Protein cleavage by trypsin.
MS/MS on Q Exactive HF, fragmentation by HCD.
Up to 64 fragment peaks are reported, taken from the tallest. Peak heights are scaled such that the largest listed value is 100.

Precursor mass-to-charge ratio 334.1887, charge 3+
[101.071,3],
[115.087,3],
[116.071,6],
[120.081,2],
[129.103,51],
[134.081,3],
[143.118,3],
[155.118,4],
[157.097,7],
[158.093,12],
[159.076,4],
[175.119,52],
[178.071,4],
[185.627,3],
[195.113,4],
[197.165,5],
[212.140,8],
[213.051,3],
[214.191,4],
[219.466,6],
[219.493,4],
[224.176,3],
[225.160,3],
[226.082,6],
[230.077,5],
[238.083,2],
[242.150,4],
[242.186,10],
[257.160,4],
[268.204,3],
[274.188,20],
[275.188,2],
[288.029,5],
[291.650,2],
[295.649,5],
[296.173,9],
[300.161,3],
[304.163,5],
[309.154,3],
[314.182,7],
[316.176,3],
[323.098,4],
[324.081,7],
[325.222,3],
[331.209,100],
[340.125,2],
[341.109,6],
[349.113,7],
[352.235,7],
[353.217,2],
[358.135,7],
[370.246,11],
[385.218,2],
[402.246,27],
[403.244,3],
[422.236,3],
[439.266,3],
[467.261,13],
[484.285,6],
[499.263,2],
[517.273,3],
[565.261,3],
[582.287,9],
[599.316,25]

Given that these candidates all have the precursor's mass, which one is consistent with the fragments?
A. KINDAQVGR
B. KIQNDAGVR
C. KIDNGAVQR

Choice B, KIQNDAGVR. For the b and y ions, the match counts are 4 for A, 11 for B and 5 for C.

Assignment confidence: very strong
Interpreted peaks: y1 = 175.119; y2 = 274.188; y3 = 331.209; y4 = 402.246; y5 = 517.273; b2 = 242.186; b3 = 370.246; b3++ = 185.627; b4 = 484.285; b5 = 599.316; b5++ = 300.161; y1-NH3 = 158.093; y2-NH3 = 257.160; y3-NH3 = 314.182; y4-NH3 = 385.218; y5-H2O = 499.263; b2-H2O = 224.176; b2-NH3 = 225.160; b3-H2O = 352.235; b3-NH3 = 353.217; b4-NH3 = 467.261; b5-NH3 = 582.287; b5-NH3++ = 291.650; a2 = 214.191; int. GV-CO = 129.103; int. GV = 157.097; int. ND = 230.077; int. IQ = 242.150; int. QND = 358.135; imm Q = 101.071